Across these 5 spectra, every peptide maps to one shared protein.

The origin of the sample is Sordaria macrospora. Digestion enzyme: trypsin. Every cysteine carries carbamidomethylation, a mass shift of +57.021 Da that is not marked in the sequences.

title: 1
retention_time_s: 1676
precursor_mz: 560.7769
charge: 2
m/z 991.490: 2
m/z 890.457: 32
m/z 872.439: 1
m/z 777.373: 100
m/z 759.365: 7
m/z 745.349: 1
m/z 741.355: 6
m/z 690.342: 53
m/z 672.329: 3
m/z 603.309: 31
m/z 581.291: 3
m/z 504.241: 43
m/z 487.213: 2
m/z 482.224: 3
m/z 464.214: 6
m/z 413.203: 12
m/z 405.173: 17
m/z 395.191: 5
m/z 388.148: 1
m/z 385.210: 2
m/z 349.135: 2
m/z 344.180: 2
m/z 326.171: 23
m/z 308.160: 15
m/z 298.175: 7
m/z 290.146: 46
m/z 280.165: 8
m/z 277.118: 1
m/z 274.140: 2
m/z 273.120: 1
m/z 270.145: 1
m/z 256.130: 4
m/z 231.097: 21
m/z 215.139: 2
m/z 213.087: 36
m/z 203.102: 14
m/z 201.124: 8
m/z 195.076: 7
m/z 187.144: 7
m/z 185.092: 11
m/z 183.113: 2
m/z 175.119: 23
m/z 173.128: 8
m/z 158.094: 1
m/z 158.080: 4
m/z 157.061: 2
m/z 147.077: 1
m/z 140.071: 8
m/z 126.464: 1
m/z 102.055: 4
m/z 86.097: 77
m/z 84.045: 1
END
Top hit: ETISSVVDDR - 99%
Explained peaks:
175.12	y1+
290.15	y2+
405.17	y3+
504.24	y4+
603.31	y5+
690.34	y6+
777.37	y7+
890.46	y8+
231.10	b2+
344.18	b3+
158.09	y1-NH3+
273.12	y2-NH3+
388.15	y3-NH3+
487.21	y4-NH3+
672.33	y6-H2O+
759.37	y7-H2O+
872.44	y8-H2O+
213.09	b2-H2O+
326.17	b3-H2O+
413.20	b4-H2O+
102.06	a1+
203.10	a2+
173.13	internal IS-CO
183.11	internal IS-H2O
187.14	internal TI-CO
201.12	internal IS
215.14	internal TI
256.13	internal SSV-H2O
274.14	internal SSV
84.05	imm(E-H2O)
86.10	imm(L/I)

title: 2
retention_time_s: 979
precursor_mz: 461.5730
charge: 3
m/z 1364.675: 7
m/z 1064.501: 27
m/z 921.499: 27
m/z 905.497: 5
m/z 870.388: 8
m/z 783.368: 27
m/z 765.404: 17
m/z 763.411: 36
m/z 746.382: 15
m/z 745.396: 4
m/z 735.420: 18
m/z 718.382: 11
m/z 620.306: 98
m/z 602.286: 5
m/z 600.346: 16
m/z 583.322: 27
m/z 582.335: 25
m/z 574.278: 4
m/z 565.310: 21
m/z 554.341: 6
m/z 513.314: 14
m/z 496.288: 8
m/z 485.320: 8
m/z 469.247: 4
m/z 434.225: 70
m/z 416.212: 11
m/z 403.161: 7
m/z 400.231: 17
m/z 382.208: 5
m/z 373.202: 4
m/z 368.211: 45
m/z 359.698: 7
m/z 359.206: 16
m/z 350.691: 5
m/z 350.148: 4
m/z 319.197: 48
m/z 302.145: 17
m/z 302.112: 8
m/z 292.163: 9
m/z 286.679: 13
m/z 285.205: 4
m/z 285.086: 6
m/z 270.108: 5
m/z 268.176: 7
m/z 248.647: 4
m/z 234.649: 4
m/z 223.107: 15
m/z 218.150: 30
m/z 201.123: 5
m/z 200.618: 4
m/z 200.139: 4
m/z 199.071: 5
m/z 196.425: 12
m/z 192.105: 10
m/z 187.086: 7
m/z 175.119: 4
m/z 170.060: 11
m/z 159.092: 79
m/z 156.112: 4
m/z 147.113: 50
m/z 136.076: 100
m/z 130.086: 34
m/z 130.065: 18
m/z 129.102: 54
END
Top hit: KRDLSYWDTAK - 99%
Explained peaks:
147.11	y1+
218.15	y2+
319.20	y3+
434.23	y4+
620.31	y5+
783.37	y6+
870.39	y7+
285.21	b2+
400.23	b3+
200.62	b3++
513.31	b4+
600.35	b5+
763.41	b6+
382.21	b6++
129.10	y1-H2O+
130.09	y1-NH3+
200.14	y2-H2O+
201.12	y2-NH3+
416.21	y4-H2O+
602.29	y5-H2O+
302.15	y5-NH3++
268.18	b2-NH3+
192.11	b3-NH3++
496.29	b4-NH3+
248.65	b4-NH3++
582.34	b5-H2O+
583.32	b5-NH3+
292.16	b5-NH3++
745.40	b6-H2O+
746.38	b6-NH3+
373.20	b6-H2O++
574.28	b9-H2O++
485.32	a4+
302.11	internal WD
350.15	internal YW
403.16	internal WDT
136.08	imm(Y)
159.09	imm(W)

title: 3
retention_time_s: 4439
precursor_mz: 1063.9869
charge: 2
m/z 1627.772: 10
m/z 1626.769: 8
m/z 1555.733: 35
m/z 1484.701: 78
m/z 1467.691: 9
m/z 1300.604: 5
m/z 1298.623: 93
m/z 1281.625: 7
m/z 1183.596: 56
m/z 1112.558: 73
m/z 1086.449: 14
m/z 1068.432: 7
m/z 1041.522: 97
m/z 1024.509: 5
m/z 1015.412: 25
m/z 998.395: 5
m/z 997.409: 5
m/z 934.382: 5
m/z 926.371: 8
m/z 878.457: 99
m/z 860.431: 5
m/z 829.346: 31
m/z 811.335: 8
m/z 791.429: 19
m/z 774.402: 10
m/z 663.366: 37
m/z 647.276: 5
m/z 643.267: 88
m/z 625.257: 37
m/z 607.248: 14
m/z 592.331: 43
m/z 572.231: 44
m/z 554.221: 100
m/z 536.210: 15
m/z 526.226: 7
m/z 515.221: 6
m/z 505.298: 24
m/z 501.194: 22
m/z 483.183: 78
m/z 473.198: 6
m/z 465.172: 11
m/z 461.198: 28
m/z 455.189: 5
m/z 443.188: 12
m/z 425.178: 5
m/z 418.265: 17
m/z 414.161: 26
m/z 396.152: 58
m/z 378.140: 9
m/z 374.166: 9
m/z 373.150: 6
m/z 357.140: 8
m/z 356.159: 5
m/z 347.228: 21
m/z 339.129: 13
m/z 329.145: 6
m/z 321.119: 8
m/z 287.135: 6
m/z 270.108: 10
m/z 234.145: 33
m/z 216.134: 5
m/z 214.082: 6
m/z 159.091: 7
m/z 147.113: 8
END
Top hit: [Gln->pyro-Glu]-QASSGSAAWDAAYSQASSALSK - 99%
Explained peaks:
147.11	y1+
234.15	y2+
347.23	y3+
418.27	y4+
505.30	y5+
592.33	y6+
663.37	y7+
791.43	y8+
878.46	y9+
1041.52	y10+
1112.56	y11+
1183.60	y12+
1298.62	y13+
1484.70	y14+
1555.73	y15+
1626.77	y16+
270.11	b3+
357.14	b4+
414.16	b5+
501.19	b6+
572.23	b7+
643.27	b8+
829.35	b9+
1015.41	b11+
1086.45	b12+
216.13	y2-H2O+
774.40	y8-NH3+
339.13	b4-H2O+
396.15	b5-H2O+
483.18	b6-H2O+
554.22	b7-H2O+
625.26	b8-H2O+
811.34	b9-H2O+
926.37	b10-H2O+
997.41	b11-H2O+
1068.43	b12-H2O+
329.15	a4+
473.20	a6+
287.14	internal SQA
373.15	internal AWD
374.17	internal SQAS
159.09	imm(W)
1627.77	y16+ M+1

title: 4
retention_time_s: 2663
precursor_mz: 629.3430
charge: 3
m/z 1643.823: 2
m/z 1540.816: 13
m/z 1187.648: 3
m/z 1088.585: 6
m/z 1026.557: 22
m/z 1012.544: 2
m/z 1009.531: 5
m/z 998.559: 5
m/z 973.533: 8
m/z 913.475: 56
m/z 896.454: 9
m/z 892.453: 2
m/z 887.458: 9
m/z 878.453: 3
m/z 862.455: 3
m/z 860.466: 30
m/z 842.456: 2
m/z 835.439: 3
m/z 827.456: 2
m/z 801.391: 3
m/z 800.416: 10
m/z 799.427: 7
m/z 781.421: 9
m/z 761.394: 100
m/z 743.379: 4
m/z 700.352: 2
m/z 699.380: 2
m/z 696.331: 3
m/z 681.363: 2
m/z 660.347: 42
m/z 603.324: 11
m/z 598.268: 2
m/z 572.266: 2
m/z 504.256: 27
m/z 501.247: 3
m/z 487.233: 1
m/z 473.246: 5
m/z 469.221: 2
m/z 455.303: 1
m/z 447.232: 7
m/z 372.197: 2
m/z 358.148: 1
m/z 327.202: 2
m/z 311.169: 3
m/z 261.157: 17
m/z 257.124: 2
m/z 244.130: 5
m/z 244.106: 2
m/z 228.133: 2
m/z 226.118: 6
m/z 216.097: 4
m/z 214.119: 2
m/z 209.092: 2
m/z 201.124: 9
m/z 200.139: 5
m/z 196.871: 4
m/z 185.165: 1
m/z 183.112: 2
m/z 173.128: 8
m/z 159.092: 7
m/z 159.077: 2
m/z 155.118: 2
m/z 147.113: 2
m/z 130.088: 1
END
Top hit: LSQQDKVNIVTGVGWNK - 99%
Explained peaks:
147.11	y1+
261.16	y2+
447.23	y3+
504.26	y4+
603.32	y5+
660.35	y6+
761.39	y7+
860.47	y8+
973.53	y9+
201.12	b2+
572.27	b5+
700.35	b6+
799.43	b7+
913.48	b8+
1026.56	b9+
130.09	y1-NH3+
244.13	y2-NH3+
487.23	y4-NH3+
743.38	y7-H2O+
372.20	y7-H2O++
842.46	y8-H2O+
1540.82	y14-NH3+
878.45	y16-NH3++
183.11	b2-H2O+
311.17	b3-H2O+
781.42	b7-H2O+
896.45	b8-NH3+
1009.53	b9-NH3+
173.13	a2+
998.56	a9+
159.08	internal TG
200.14	internal NI-CO
214.12	internal VN
216.10	internal SQ
228.13	internal NI
244.11	internal GW
257.12	internal QQ
327.20	internal VNI
358.15	internal GWN
159.09	imm(W)

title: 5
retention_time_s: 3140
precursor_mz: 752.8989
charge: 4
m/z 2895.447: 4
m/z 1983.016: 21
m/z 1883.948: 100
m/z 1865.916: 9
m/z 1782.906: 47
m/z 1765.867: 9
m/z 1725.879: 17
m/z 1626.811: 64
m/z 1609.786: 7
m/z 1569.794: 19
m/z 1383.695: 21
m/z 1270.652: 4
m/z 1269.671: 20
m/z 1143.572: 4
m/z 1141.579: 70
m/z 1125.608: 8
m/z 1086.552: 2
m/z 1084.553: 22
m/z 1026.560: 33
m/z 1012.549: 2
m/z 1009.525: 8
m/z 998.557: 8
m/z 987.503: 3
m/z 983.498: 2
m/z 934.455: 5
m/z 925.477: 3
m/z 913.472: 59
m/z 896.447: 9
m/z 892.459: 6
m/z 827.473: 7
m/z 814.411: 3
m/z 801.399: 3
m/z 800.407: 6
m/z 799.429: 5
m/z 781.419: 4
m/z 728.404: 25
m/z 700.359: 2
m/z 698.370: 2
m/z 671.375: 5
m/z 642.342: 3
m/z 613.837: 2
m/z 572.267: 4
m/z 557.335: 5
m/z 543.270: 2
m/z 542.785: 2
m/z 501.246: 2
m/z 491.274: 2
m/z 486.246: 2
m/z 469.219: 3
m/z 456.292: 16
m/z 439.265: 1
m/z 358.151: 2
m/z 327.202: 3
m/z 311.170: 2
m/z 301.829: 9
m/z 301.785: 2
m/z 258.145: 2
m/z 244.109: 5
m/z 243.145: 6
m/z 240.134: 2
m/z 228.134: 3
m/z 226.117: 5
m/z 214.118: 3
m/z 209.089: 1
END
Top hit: LSQQDKVNIVTGVGWNKGPCVGNTPAIR - 99%
Explained peaks:
456.29	y4+
557.34	y5+
671.38	y6+
728.40	y7+
827.47	y8+
987.50	y9+
1084.55	y10+
542.79	y10++
1141.58	y11+
1269.67	y12+
1383.70	y13+
1569.79	y14+
1626.81	y15+
1725.88	y16+
1782.91	y17+
1883.95	y18+
1983.02	y19+
2895.45	y27+
572.27	b5+
700.36	b6+
799.43	b7+
913.47	b8+
1026.56	b9+
1125.61	b10+
613.84	b11++
642.34	b12++
439.27	y4-NH3+
1609.79	y15-NH3+
1765.87	y17-NH3+
1865.92	y18-H2O+
983.50	y19-NH3++
311.17	b3-H2O+
781.42	b7-H2O+
896.45	b8-NH3+
1009.53	b9-NH3+
998.56	a9+
214.12	internal VN
228.13	internal NI
240.13	internal VTG-H2O
243.15	internal NK
244.11	internal GW
258.15	internal VTG
327.20	internal VNI
358.15	internal GWN
486.25	internal GWNK

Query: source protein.
Beta-glucosidase cel3A (SMACR_05638, A0A8S8ZIP8).

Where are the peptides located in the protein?
QASSGSAAWDAAYSQASSALSK (26-47), LSQQDKVNIVTGVGWNK (48-64), LSQQDKVNIVTGVGWNKGPCVGNTPAIR (48-75), ETISSVVDDR (195-204), KRDLSYWDTAK (695-705).

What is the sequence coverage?
10% coverage, from 71 of 734 residues.